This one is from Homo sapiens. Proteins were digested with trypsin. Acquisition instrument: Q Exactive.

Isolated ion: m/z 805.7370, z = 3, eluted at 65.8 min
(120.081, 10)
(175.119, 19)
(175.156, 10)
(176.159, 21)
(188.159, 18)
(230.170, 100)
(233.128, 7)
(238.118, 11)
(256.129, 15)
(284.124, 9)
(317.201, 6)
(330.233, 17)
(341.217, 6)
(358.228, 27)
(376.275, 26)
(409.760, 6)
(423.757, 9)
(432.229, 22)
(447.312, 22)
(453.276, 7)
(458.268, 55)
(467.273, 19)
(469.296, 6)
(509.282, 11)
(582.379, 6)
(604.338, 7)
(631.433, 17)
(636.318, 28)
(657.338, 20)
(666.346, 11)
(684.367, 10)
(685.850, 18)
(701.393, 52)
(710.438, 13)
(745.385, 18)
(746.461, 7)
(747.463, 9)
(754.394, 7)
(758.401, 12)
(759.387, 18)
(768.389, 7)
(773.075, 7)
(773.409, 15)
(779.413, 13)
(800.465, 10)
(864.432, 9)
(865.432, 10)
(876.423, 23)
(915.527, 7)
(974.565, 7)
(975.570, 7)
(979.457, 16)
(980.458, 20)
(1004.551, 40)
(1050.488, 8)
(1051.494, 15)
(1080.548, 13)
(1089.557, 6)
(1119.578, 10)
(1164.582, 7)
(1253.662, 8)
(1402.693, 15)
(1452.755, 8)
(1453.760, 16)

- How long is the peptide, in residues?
  A total of 19 residues.

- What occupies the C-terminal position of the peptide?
  Arginine (R).

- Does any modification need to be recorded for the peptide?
  Affirmative: a TMT 6/10/11-plex tag on the N-terminus, a TMT 6/10/11-plex tag on K3 and phosphorylation on S5.

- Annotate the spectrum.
  175.119 y1+, 604.338 y6+, 701.393 y7+, 800.465 y8+, 1004.551 y10+, 1119.578 y11+, 1402.693 y14+, 317.201 b1+, 432.229 b2+, 423.757 b4++, 684.367 y7-NH3+, 915.527 b5-H3PO4+, 458.268 b5-H3PO4++, 657.338 b9-H3PO4++, 685.850 b10-H3PO4++, 759.387 b11-H3PO4++, 773.075 p-H3PO4+++, 238.118 internal-PSA-H2O, 256.129 internal-PSA, 284.124 internal-PGE, 120.081 Imm-F, 230.170 intact tag, 773.409 p-H3PO4+++ isotope

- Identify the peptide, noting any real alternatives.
  (tmt)-SDK(tmt)GS(ph)PGEDGFVPSALGTR
ID confidence: very high, 99%
Likely interfering peptide: (tmt)-QYDIDDAIAK(tmt) (2+), giving 376.275 y1+, 447.312 y2+, 631.433 y4+, 636.318 b3+, 746.461 y5+, 864.432 b5+, 974.565 y7+, 979.457 b6+, 1050.488 b7+